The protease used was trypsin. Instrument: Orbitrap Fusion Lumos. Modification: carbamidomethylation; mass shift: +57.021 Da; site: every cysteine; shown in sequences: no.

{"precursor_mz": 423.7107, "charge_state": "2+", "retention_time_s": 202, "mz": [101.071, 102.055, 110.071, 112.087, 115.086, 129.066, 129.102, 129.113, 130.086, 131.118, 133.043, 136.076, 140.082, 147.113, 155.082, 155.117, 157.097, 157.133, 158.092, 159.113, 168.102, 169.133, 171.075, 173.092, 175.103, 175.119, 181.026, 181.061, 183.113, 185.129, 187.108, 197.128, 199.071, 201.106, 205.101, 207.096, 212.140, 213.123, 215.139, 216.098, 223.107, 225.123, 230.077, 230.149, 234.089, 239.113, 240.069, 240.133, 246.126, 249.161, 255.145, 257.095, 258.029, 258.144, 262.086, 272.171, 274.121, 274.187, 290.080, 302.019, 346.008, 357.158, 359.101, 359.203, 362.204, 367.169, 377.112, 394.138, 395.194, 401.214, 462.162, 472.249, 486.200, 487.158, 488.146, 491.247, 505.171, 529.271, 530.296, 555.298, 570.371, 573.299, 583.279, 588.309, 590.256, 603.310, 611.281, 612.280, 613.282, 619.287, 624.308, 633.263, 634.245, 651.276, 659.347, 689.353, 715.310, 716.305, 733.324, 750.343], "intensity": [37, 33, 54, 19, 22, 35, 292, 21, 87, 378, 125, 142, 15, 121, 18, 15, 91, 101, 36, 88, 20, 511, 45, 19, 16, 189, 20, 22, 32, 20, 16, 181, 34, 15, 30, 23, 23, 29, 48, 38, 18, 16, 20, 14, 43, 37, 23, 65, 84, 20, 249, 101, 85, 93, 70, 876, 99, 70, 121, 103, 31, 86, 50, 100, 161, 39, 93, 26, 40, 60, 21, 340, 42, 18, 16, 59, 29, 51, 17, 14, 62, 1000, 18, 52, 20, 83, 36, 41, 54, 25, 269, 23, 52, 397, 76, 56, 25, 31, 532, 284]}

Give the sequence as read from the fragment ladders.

Converting the precursor at m/z 423.7107 (2+) to neutral mass gives 845.407 Da.

y-ion series, C-terminus onward, starting at 19.018 (water plus a proton):
y1 175.119: +156.101 = R
y2 272.171: +97.052 = P
y3 401.214: +129.043 = E
y4 472.249: +71.035 = A
y5 573.299: +101.050 = T
y6 733.324: +160.025 = C(+57.02)
What is left from the last y ion to MH+: 113.09 = L/I

LCTAEPR is the matched peptide, and its calculated mass is 845.407 Da. The mass differences alone cannot distinguish L from I.

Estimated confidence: 99%
Assignments: 102.055 -> immonium E, 112.087 -> immonium R-NH3, 129.113 -> immonium R, 133.043 -> immonium C(cam), 158.092 -> y1-NH3, 175.119 -> y1, 246.126 -> a2, 255.145 -> y2-NH3, 272.171 -> y2, 274.121 -> b2, 357.158 -> b3-H2O, 367.169 -> y6++, 401.214 -> y3, 462.162 -> internal CTAE, 472.249 -> y4, 573.299 -> y5, 716.305 -> y6-NH3, 733.324 -> y6